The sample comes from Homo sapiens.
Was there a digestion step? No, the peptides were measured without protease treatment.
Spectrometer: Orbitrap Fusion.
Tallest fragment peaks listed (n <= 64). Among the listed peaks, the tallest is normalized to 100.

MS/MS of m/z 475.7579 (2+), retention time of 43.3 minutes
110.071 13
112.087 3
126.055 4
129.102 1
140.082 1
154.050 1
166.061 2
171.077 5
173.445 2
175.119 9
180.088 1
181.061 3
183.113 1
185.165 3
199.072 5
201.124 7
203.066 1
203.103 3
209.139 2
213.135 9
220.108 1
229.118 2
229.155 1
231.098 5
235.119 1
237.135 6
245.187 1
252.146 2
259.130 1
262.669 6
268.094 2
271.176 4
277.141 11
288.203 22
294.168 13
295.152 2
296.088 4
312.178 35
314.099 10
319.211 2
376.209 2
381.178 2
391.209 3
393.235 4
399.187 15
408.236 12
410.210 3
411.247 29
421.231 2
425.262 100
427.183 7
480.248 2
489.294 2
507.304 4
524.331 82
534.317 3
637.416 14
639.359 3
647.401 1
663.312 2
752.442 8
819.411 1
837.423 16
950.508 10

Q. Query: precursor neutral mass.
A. First m/z − 1.00728, then × 2: 949.501 Da.

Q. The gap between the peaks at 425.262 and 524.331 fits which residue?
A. They sit 99.069 apart, and that matches valine (V) (residue mass 99.068).

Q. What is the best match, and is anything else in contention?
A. (-17.03)-QSDLVHRI (0.99)

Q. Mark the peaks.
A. 425.262 (y3) | 524.331 (y4) | 288.203 (y2) | 399.187 (a4) | 637.416 (y5) | 110.071 (imm. H) | 294.168 (HR internal) | 408.236 (y3-NH3) | 950.508 (p) | 314.099 (b3) | 752.442 (y6) | 201.124 (DL-CO internal) | 427.183 (b4) | 262.669 (y4++) | 237.135 (VH internal) | 171.077 (a2) | 199.072 (b2) | 507.304 (y4-NH3) | 271.176 (y2-NH3) | 393.235 (VHR internal) | 296.088 (b3-H2O) | 181.061 (b2-H2O) | 112.087 (imm. R-NH3) | 410.210 (b7++) | 319.211 (y5++) | 229.118 (DL internal) | 209.139 (VH-CO internal) | 663.312 (b6) | 203.066 (SD internal) | 819.411 (b7)

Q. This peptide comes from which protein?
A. 26S proteasome non-ATPase regulatory subunit 12 (PSMD12, O00232), residues 283 to 290.

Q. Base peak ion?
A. The ion at m/z 425.262 is y3, corresponding to the last 3 residues (HRI), charge 1+.

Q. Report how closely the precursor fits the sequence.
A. The expected m/z is 475.7563, making the error +3.3 ppm.